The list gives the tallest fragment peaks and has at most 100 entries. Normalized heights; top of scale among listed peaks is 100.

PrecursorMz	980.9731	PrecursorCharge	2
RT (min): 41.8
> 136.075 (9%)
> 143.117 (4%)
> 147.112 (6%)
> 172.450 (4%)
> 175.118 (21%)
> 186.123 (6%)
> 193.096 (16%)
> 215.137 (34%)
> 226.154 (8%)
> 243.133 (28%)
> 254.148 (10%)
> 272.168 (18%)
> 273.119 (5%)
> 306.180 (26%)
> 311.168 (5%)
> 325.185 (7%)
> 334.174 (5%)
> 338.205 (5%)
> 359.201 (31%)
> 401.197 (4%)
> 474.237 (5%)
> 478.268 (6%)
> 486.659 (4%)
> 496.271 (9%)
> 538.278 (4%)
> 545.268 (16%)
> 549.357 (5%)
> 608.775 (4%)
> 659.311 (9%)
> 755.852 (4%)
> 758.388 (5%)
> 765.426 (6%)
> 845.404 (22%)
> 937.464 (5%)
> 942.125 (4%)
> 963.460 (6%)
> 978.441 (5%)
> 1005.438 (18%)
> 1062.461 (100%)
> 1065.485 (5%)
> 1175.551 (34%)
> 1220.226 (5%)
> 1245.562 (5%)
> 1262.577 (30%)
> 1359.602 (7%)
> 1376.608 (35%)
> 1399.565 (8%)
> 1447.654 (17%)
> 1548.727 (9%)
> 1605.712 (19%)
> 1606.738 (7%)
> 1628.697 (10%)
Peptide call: EILGTANSIGC(cam)SVNGESPR
Chance of being right: 0.99
Modified residues: carbamidomethylation on C11 | Formula: C79H133N25O31S | Explained intensity: 70% | Bond coverage: 16 of 18 | Protein: 60S ribosomal protein L12 (PTTT1_LOCUS18237, A0A8J9TB18) | Species: Phaeodactylum tricornutum
Peak labels: 175.118 (y1); 272.168 (y2); 359.201 (y3); 545.268 (y5); 659.311 (y6); 758.388 (y7); 845.404 (y8); 1005.438 (y9); 1062.461 (y10); 1175.551 (y11); 1262.577 (y12); 1376.608 (y13); 1447.654 (y14); 1548.727 (y15); 1605.712 (y16); 243.133 (b2); 1245.562 (y12-NH3); 1359.602 (y13-NH3); 338.205 (b3-H2O); 496.271 (b5-H2O); 215.137 (a2); 273.119 (int(ANS))

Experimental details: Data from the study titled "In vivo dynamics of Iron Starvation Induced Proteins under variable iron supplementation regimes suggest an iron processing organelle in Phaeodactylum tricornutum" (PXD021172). The sample is from Phaeodactylum tricornutum. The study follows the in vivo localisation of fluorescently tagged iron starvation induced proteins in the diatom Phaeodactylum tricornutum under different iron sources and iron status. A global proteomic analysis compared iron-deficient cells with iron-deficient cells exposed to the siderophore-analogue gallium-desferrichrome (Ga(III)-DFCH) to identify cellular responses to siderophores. The sample: material: cells. Proteins were cut into peptides with trypsin. Which instrument? Q Exactive Plus.